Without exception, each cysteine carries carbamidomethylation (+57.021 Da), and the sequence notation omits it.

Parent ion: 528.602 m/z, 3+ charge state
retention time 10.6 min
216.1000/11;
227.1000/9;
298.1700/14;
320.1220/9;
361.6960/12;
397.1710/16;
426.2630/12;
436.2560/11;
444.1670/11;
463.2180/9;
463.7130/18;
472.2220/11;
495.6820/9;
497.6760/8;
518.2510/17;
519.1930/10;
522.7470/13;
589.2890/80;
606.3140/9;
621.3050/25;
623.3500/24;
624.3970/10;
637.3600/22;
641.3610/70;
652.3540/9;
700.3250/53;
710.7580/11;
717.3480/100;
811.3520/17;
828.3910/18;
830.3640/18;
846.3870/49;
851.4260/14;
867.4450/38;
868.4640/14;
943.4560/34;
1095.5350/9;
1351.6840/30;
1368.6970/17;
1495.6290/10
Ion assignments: y4 (518.2510), y5 +A (589.2890), y6 +Q (717.3480), y7 +E (846.3870), y8 +P (943.4560), y8 2+ (472.2220), y9 2+ +T (522.7470), y12 +KPV (1368.6970), b2 +SQ (216.1000), b6 (641.3610), b8 +PE (867.4450), y6-NH3 (700.3250), y7-H2O (828.3910), y8-H2O 2+ (463.2180), y8-NH3 2+ (463.7130), y12-NH3 (1351.6840), b6-H2O (623.3500), internal PE (227.1000), internal QAED (444.1670)
Shortlist:
  SQKPVTPEQAEDVR | 0.99
Molecular formula: C66H110N20O25 | Calculated monoisotopic mass: 1582.7951 Da | Share of listed intensity explained: 69% | Bond coverage: 7 of 13 | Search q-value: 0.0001 | Measured neutral mass: 1582.784 Da | Termini: one end was not made by the enzyme

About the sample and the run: Species of origin: Periconia digitata. Experimental condition: strain: Y3 (CNCM I-4278); material: mycelium. The protease used was trypsin. What were the spectra measured on? timsTOF Pro.